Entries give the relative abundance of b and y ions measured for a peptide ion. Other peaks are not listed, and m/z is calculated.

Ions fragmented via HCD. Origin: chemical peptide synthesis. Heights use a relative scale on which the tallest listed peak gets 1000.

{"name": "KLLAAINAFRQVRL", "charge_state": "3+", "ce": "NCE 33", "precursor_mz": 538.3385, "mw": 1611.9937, "ms2": [[132.102,150,"y1"],[242.186,49,"b2"],[288.203,13,"y2"],[355.270,25,"b3"],[387.271,5,"y3"],[426.307,6,"b4"],[497.345,9,"b5"],[502.293,27,"y8++"],[558.835,41,"y9++"],[594.354,114,"y10++"],[629.873,569,"y11++"],[686.415,1000,"y12++"],[742.957,458,"y13++"]]}

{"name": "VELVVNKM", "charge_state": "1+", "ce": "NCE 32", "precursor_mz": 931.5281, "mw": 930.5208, "ms2": [[229.118,553,"b2"],[278.153,195,"y2"],[342.202,1000,"b3"],[392.196,304,"y3"],[441.271,562,"b4"],[491.265,213,"y4"],[540.339,104,"b5"],[590.333,72,"y5"],[703.417,51,"y6"]]}

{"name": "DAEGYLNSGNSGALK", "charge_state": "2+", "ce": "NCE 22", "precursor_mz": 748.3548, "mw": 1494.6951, "ms2": [[147.113,133,"y1"],[187.071,341,"b2"],[260.197,107,"y2"],[316.114,270,"b3"],[331.234,41,"y3"],[373.135,308,"b4"],[388.255,80,"y4"],[475.287,84,"y5"],[480.759,41,"y10++"],[536.199,495,"b5"],[562.291,43,"y11++"],[589.330,49,"y6"],[590.801,98,"y12++"],[646.352,308,"y7"],[649.283,325,"b6"],[655.323,381,"y13++"],[690.841,31,"y14++"],[733.384,471,"y8"],[763.326,101,"b7"],[847.427,1000,"y9"],[850.358,101,"b8"],[960.511,878,"y10"],[1123.574,151,"y11"],[1180.596,354,"y12"],[1236.513,27,"b13"],[1309.638,37,"y13"],[1349.597,41,"b14"]]}

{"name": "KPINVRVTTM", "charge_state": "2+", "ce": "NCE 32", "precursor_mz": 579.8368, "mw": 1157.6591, "ms2": [[150.058,117,"y1"],[226.155,85,"b2"],[251.106,54,"y2"],[339.239,39,"b3"],[515.789,250,"y9++"],[552.350,23,"b5"],[607.323,53,"y5"],[706.392,60,"y6"],[820.435,476,"y7"],[933.519,404,"y8"],[1030.571,1000,"y9"]]}

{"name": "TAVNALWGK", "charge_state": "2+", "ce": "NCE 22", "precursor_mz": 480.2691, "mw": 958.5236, "ms2": [[147.113,21,"y1"],[173.092,1000,"b2"],[204.134,157,"y2"],[272.160,225,"b3"],[344.692,5,"y6++"],[386.203,53,"b4"],[390.214,183,"y3"],[394.227,334,"y7++"],[429.745,45,"y8++"],[457.241,54,"b5"],[503.298,146,"y4"],[570.325,42,"b6"],[574.335,176,"y5"],[688.378,675,"y6"],[756.404,24,"b7"],[787.446,950,"y7"],[813.425,6,"b8"],[858.483,78,"y8"]]}

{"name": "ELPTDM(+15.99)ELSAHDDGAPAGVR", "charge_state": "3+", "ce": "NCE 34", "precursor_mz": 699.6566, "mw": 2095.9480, "ms2": [[175.119,421,"y1"],[243.134,311,"b2"],[250.153,74,"y5++"],[331.209,82,"y3"],[497.739,683,"y10++"],[499.299,874,"y5"],[533.257,76,"y11++"],[570.336,77,"y6"],[576.773,331,"y12++"],[627.357,901,"y7"],[633.315,504,"y13++"],[697.837,213,"y14++"],[742.384,629,"y8"],[771.354,278,"y15++"],[828.868,529,"y16++"],[857.411,1000,"y9"],[879.392,632,"y17++"],[927.918,365,"y18++"],[994.470,812,"y10"],[1065.507,353,"y11"],[1152.539,665,"y12"],[1265.623,190,"y13"],[1394.666,74,"y14"]]}

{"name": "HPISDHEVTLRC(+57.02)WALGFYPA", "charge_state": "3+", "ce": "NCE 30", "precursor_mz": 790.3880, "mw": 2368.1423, "ms2": [[187.108,1000,"y2"],[235.119,101,"b2"],[348.203,25,"b3"],[350.171,96,"y3"],[408.685,19,"b7++"],[550.262,36,"b5"],[816.391,29,"b13++"],[851.910,78,"b14++"],[908.452,63,"b15++"],[936.962,196,"b16++"],[1010.497,228,"b17++"],[1011.481,147,"y17++"],[1092.028,139,"b18++"]]}

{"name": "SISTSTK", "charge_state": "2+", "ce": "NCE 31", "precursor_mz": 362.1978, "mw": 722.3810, "ms2": [[147.113,213,"y1"],[201.123,133,"b2"],[248.160,273,"y2"],[288.155,5,"b3"],[335.193,325,"y3"],[436.240,109,"y4"],[523.272,1000,"y5"],[636.356,34,"y6"]]}

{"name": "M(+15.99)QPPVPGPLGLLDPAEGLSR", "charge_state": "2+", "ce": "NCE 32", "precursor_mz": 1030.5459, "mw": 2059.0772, "ms2": [[175.119,19,"y1"],[262.151,13,"y2"],[276.101,154,"b2"],[373.154,87,"b3"],[432.257,93,"y4"],[470.207,22,"b4"],[561.299,10,"y5"],[569.275,92,"b5"],[632.336,4,"y6"],[669.375,31,"y13++"],[723.349,6,"b7"],[729.389,1000,"y7"],[746.412,191,"y15++"],[795.946,19,"y16++"],[844.416,60,"y8"],[892.999,826,"y18++"],[957.500,47,"y9"],[1070.584,22,"y10"],[1127.605,58,"y11"],[1240.690,8,"y12"],[1337.742,50,"y13"],[1394.764,38,"y14"],[1491.817,650,"y15"],[1590.885,21,"y16"],[1687.938,50,"y17"],[1784.990,52,"y18"]]}

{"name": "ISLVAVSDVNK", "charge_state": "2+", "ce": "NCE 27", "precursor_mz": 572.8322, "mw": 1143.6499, "ms2": [[147.113,256,"y1"],[201.123,398,"b2"],[261.156,104,"y2"],[314.207,243,"b3"],[360.224,52,"y3"],[413.276,104,"b4"],[472.774,65,"y9++"],[475.251,139,"y4"],[516.290,139,"y10++"],[562.283,239,"y5"],[661.352,356,"y6"],[732.389,1000,"y7"],[831.457,505,"y8"],[944.541,257,"y9"],[1031.573,254,"y10"]]}

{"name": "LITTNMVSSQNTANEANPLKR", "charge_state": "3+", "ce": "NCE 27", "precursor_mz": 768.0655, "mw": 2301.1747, "ms2": [[175.119,75,"y1"],[227.175,381,"b2"],[303.214,27,"y2"],[328.223,102,"b3"],[416.298,16,"y3"],[471.262,25,"y8++"],[513.351,133,"y4"],[557.304,16,"y10++"],[614.326,49,"y11++"],[627.394,42,"y5"],[674.354,35,"b6"],[678.355,48,"y12++"],[698.431,52,"y6"],[721.871,151,"y13++"],[765.387,721,"y14++"],[814.921,643,"y15++"],[827.473,30,"y7"],[880.441,348,"y16++"],[937.463,457,"y17++"],[941.516,90,"y8"],[987.987,355,"y18++"],[1012.553,65,"y9"],[1038.511,1000,"y19++"],[1095.053,33,"y20++"],[1113.601,42,"y10"],[1227.644,61,"y11"],[1442.735,24,"y13"],[1529.767,70,"y14"]]}

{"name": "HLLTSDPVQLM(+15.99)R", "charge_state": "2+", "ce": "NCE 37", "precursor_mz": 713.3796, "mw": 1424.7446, "ms2": [[175.119,75,"y1"],[251.150,1000,"b2"],[322.154,6,"y2"],[364.234,95,"b3"],[380.213,5,"y6++"],[435.238,11,"y3"],[465.282,22,"b4"],[552.314,6,"b5"],[563.297,5,"y4"],[662.365,4,"y5"],[667.341,75,"b6"],[759.418,260,"y6"],[863.462,13,"b8"],[874.445,14,"y7"],[961.477,32,"y8"],[991.521,12,"b9"],[1062.525,72,"y9"],[1175.609,127,"y10"],[1288.693,25,"y11"]]}